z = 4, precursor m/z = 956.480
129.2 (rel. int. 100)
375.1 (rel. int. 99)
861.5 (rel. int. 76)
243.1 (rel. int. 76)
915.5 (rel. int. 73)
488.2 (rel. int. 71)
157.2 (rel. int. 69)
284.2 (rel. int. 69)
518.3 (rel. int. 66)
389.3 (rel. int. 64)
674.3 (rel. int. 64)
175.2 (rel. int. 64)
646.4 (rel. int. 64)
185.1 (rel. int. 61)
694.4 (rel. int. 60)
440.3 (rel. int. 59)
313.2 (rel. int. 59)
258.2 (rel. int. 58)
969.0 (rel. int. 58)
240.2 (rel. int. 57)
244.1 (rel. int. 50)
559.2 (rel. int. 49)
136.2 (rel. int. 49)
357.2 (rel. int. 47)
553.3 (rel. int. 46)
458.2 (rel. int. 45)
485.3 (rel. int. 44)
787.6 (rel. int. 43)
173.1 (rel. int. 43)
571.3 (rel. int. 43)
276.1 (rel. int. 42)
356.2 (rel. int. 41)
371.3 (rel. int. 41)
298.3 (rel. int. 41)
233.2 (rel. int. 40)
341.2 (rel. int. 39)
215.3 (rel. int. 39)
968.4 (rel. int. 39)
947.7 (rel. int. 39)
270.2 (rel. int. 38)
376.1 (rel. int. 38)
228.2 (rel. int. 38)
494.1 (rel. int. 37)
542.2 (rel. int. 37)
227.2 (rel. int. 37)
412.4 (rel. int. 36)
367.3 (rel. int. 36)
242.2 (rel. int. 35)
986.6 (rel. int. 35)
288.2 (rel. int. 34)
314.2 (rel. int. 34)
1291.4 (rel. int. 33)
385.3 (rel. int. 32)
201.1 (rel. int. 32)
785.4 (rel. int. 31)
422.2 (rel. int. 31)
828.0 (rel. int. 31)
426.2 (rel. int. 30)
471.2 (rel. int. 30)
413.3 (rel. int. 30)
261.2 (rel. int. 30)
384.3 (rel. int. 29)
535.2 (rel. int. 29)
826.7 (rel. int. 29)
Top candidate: TSSLSILAIAGVEPYQEKPGEEYMNEAQLSHFKR
Est. probability: 90%
Modified residues: none
Calculated mass: 3821.8934 Da
Explained intensity: 19%
Bond coverage: 9 of 33
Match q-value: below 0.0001
Observed mass: 3821.891 Da
Order not shown by the fragments: T1-S3, S5-E13, P14-E21, E22-E26, S30-K33
Ion assignments: {"915.5": "y7", "157.2": "y1-H2O", "389.3": "b4", "674.3": "y5", "175.2": "y1", "136.2": "imm Y", "787.6": "y6", "276.1": "b3", "986.6": "y8", "1291.4": "y21++", "826.7": "y13++"}

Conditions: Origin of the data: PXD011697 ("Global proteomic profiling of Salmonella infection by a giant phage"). Sample species: Salmonella phage SPN3US. Proteins were digested with trypsin. Source instrument: Orbitrap Fusion Lumos. Fragment tolerance: 0.5 m/z.